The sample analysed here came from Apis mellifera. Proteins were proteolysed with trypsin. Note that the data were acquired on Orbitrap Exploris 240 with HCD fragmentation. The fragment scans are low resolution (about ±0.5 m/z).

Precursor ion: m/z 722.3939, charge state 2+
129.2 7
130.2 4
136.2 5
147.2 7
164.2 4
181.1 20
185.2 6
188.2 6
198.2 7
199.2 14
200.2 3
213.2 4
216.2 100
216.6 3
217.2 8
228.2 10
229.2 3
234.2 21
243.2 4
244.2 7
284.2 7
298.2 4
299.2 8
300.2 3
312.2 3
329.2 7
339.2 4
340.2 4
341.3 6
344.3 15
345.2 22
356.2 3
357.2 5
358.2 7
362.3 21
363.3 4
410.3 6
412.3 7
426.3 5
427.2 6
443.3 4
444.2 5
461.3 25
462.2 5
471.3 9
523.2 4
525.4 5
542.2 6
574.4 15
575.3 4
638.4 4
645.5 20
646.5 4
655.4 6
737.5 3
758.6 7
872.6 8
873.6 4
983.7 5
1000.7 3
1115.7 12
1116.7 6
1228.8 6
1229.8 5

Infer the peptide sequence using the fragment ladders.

The precursor ion at m/z 722.3939 carries charge 2+, so its neutral mass is 1442.773 Da.

From a start of water plus a proton (19.018), the y ions read from the C-terminal end:
y1 147.2: +128.2 = K/Q
y2 234.2: +87.0 = S
y3 362.3: +128.1 = K/Q
y4 461.3: +99.0 = V
y5 574.4: +113.1 = L/I
y6 645.5: +71.1 = A
y7 758.6: +113.1 = L/I
y8 872.6: +114.0 = N
y9 1000.7: +128.1 = K/Q
y10 1115.7: +115.0 = D
y11 1228.8: +113.1 = L/I
How far from the last y ion to MH+? 215.0 = possibly K/Q + S, or N + T (order not shown)

b ions read from the N-terminal end; the starting point is a proton (1.007):
b2 216.2: +215.2 = possibly K/Q + S, or N + T (order not shown)
b3 329.2: +113.0 = L/I
b4 444.2: +115.0 = D

Partial sequence: {215.2}LD(K/Q)NLALV(K/Q)S(K/Q). Each L may be isoleucine.

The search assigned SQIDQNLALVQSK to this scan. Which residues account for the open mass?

215.2: SQ, 215.091 by calculation
The whole peptide comes to 1442.773 Da, against 1442.773 measured.

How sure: confident, 99%
Interpreted peaks: 129.2 y1-H2O; 147.2 y1; 188.2 a2; 198.2 b2-H2O; 199.2 b2-NH3; 216.2 b2; 234.2 y2; 312.2 b3-NH3; 329.2 b3; 344.3 y3-H2O; 345.2 y3-NH3; 362.3 y3; 363.3 y3 isotope; 426.3 b4-H2O; 427.2 b4-NH3; 443.3 y4-H2O; 444.2 b4; 461.3 y4; 462.2 y4 isotope; 574.4 y5; 575.3 y5 isotope; 645.5 y6; 646.5 y6 isotope; 758.6 y7; 872.6 y8; 873.6 y8 isotope; 1000.7 y9; 1115.7 y10; 1116.7 y10 isotope; 1228.8 y11; 1229.8 y11 isotope